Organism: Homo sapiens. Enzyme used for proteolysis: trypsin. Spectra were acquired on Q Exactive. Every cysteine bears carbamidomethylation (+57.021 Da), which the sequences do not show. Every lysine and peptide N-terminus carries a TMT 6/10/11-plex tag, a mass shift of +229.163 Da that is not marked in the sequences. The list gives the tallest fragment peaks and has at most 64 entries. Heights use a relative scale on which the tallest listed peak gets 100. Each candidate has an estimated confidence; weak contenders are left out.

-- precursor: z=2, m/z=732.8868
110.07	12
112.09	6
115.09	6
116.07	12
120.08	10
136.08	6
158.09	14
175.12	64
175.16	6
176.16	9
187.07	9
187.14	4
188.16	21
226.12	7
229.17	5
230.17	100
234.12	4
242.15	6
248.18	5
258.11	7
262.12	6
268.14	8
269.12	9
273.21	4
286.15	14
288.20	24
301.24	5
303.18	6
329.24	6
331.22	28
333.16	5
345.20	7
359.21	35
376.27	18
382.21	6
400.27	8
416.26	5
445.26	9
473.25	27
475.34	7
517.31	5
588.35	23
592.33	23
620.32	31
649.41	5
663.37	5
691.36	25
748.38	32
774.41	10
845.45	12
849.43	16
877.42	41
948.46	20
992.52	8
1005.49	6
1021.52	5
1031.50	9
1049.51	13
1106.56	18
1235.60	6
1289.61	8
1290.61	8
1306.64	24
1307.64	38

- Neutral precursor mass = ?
  Multiplying (m/z − 1.00728) by 2 gives a neutral mass of 1463.759 Da.

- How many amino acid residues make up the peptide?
  The peptide has 11 residues.

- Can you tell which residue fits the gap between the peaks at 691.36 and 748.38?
  The separation is 57.02, consistent with glycine (G) at residue mass 57.02.

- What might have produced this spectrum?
  ENFAGEATLQR (almost certain)

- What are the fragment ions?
  cleaved tag: 230.17
y1+: 175.12
b6+: 877.42
b1+: 359.21
b5+: 748.38
b3+: 620.32
a1+: 331.22
b2+: 473.25
b4+: 691.36
y5+: 588.35
a3+: 592.33
b7+: 948.46
y10+: 1106.56
a6+: 849.43
y2-NH3+: 286.15
y1-NH3+: 158.09
b8+: 1049.51
y8+: 845.45
imm. F: 120.08
y7+: 774.41
b8-H2O+: 1031.50
int. GE: 187.07
a2+: 445.26
y9+: 992.52
int. AGE: 258.11
y2+: 303.18
int. LQ: 242.15
imm. R-NH3: 112.09
int. NF: 262.12
a8+: 1021.52
y4+: 517.31
y3+: 416.26
int. NFA: 333.16
a4+: 663.37
int. NF-CO: 234.12

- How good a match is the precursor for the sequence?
  A theoretical m/z of 732.8858 puts the error at +1.3 ppm.

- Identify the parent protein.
  Apolipoprotein B-100 (APOB, P04114), residues 3548 to 3558.

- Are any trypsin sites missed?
  No missed cleavages.

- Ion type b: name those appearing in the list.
  b1, b2, b3, b4, b5, b6, b7 and b8.